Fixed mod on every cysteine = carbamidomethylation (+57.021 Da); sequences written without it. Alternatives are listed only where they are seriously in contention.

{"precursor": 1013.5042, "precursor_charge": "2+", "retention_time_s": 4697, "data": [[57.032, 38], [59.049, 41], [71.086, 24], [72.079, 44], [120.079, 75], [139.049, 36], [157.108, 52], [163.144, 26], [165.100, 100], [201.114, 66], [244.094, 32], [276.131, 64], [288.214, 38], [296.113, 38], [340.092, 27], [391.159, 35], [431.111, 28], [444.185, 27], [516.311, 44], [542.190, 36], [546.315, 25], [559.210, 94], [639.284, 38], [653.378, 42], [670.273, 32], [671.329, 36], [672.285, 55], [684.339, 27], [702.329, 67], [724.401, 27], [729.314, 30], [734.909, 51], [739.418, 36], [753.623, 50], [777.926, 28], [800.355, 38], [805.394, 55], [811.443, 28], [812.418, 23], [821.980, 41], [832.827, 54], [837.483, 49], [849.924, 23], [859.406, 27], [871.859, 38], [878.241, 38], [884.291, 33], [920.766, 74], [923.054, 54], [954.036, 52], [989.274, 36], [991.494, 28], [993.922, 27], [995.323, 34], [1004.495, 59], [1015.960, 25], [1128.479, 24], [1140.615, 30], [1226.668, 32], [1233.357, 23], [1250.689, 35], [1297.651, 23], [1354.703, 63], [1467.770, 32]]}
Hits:
1. [-17.0265]-QGFQDLGASSLQSAHDLLR [0.99]
Formula: C87H136N26O30; Cleavages seen: 9 of 18; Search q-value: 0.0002; Source protein: Inosine-5'-monophosphate dehydrogenase (L484_019247, W9RD41); Precursor neutral mass: 2024.994 Da; Residues whose order the peaks leave open: Q1-Q4, S9-Q12, D16-R19
Peak identities:
m/z 516.311: y4
m/z 653.378: y5
m/z 724.401: y6
m/z 811.443: y7
m/z 1354.703: y13
m/z 1467.770: y14
m/z 444.185: b4
m/z 559.210: b5
m/z 672.285: b6
m/z 729.314: b7
m/z 800.355: b8
m/z 157.108: y1-H2O
m/z 542.190: b5-NH3
m/z 1004.495: parent-H2O²⁺
m/z 391.159: int FQD
m/z 120.079: imm. F

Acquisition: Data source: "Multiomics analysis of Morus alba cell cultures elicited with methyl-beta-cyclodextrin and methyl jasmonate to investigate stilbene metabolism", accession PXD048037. Organism(s): Morus alba. Experimental condition: material: suspension culture cells; extract: total protein, phenol extraction, tryptic digest; time: 72 h. The peptides result from digestion with trypsin. Acquired on 6550 iFunnel Q-TOF LC/MS with CID.